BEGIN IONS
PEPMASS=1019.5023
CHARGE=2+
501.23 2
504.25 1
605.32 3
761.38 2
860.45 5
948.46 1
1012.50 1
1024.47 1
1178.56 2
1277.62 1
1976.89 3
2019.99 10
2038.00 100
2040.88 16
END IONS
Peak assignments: 605.32 -> y7; 948.46 -> y10 +VEN[Deamidated]; 1178.56 -> y12 +TE; 1277.62 -> y13 +V; 501.23 -> b5; 761.38 -> b7 +FL; 860.45 -> b8 +V; 2038.00 -> parent
Best match: EKGADFLVTEVEN[Deamidated]GGSLGSK - 85%
Modifications: deamidation on N13
Calculated mass: 2036.9902 Da
Precursor error: -0.1 ppm
Stretches of unproven order: E1-D5, F6-L7, T9-E10, V11-N13, G14-K20

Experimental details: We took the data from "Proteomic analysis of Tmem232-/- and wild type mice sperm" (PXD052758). The material is from Mus musculus. The proteins were cleaved with trypsin. Instrument of acquisition: timsTOF Pro. Note that fragments of known charge are reported as if singly charged.